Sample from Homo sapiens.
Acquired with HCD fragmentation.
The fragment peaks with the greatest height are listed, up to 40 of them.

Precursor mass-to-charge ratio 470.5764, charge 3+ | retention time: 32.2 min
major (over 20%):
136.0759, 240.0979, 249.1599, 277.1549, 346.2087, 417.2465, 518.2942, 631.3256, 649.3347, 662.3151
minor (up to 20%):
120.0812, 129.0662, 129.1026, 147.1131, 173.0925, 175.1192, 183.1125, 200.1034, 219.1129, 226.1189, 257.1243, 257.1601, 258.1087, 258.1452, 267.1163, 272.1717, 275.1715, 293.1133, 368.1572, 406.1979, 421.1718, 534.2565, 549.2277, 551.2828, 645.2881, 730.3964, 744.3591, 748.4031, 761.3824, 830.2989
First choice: IYEQQVMTAAQK, 0.99
Formula: C61H100N16O20S
Monoisotopic mass: 1408.7021 Da
Error: +3.8 ppm
Explained intensity: 84%
Protein's organism: Homo sapiens
Neutral mass: 1408.707 Da
Peak identities: 129.10 y1-H2O, 136.08 imm Y, 147.11 y1, 173.09 internal TA, 200.10 internal AQ, 240.10 internal EQ-H2O, 249.16 a2, 257.12 internal QQ, 257.16 y2-H2O, 258.11 internal EQ, 258.15 y2-NH3, 275.17 y2, 277.15 b2, 293.11 internal YE, 346.21 y3, 406.20 b3, 417.25 y4, 421.17 internal YEQ, 518.29 y5, 534.26 b4, 549.23 internal YEQQ, 631.33 y6-H2O, 645.29 b5-NH3, 649.33 y6, 662.32 b5, 730.40 y7-H2O, 744.36 b6-NH3, 748.40 y7, 761.38 b6